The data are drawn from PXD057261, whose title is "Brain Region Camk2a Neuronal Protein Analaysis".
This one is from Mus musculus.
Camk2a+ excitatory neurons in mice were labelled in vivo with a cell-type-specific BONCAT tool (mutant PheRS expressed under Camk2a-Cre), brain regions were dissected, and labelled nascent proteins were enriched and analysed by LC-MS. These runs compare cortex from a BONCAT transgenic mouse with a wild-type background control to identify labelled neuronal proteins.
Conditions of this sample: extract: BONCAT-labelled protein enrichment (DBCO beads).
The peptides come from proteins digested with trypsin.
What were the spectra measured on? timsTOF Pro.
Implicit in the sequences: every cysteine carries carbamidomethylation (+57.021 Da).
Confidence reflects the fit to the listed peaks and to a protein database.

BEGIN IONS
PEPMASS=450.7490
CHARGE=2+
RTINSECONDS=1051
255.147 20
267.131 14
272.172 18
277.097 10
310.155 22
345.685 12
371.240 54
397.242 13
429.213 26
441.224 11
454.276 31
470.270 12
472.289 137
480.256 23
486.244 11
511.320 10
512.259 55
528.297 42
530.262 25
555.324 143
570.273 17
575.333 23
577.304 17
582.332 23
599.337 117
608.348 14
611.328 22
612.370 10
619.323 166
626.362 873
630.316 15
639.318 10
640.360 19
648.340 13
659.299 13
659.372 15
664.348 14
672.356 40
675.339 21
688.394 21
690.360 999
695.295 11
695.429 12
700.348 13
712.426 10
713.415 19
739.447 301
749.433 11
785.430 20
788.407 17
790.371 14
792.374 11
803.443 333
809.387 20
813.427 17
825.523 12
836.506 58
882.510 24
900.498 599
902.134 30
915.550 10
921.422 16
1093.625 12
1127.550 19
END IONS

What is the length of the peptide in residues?
Peptide length = 8 residues.

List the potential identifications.
- PIAM(ox)TVPR 99%

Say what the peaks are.
y2-NH3 (255.147), y2 (272.172), y6 2+ (345.685), y3 (371.240), b4 (429.213), y4-H2O (454.276), y4 (472.289), b5-H2O (512.259), b5 (530.262), y5-CH4SO (555.324), b6-H2O (611.328), y5 (619.323), y6-CH4SO (626.362), y6-H2O (672.356), y6 (690.360), y7-CH4SO (739.447), y7-H2O (785.430), y7 (803.443), precursor (900.498)

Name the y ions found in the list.
y2, y3, y4, y5, y6 and y7.

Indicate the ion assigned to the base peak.
For m/z 690.360, the assignment is y6: the last 6 residues (AMTVPR), charge 1+.

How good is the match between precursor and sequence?
That is an error of -7.1 ppm, since the calculated m/z is 450.7522.

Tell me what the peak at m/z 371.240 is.
The ion observed at m/z 371.240 is y3. It represents the last 3 residues (VPR), charge 1+.